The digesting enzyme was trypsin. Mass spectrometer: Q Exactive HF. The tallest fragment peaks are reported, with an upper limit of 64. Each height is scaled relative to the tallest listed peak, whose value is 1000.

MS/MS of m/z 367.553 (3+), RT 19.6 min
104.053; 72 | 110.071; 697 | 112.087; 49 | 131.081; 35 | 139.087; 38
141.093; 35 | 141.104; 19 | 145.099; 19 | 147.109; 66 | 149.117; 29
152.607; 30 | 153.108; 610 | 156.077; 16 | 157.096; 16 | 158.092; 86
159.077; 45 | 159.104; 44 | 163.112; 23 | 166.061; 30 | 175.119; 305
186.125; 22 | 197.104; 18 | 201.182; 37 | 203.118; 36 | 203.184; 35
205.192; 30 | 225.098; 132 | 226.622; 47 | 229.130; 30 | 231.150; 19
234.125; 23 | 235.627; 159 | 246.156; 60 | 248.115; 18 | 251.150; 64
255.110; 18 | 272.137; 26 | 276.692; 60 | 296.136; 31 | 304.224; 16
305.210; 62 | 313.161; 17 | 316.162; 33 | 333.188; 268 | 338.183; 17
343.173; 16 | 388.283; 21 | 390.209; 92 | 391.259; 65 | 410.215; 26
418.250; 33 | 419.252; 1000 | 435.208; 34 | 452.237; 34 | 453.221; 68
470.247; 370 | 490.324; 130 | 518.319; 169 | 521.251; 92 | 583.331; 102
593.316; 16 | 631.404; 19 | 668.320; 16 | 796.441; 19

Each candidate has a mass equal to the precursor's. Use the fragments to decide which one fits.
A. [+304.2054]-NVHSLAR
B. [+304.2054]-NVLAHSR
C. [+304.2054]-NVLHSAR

The answer is C, [+304.2054]-NVLHSAR.

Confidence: very high
Fragment annotation:
110.071  immonium H
112.087  immonium R-NH3
131.081  SA-CO internal
158.092  y1-NH3
159.077  SA internal
175.119  y1
197.104  HS-CO internal
225.098  HS internal
226.622  y4-H2O++
229.130  y2-NH3
235.627  y4++
246.156  y2
251.150  LH internal
296.136  HSA internal
316.162  y3-NH3
333.188  y3
338.183  LHS internal
391.259  a1
419.252  b1
452.237  y4-H2O
453.221  y4-NH3
470.247  y4
490.324  a2
518.319  b2
583.331  y5
631.404  b3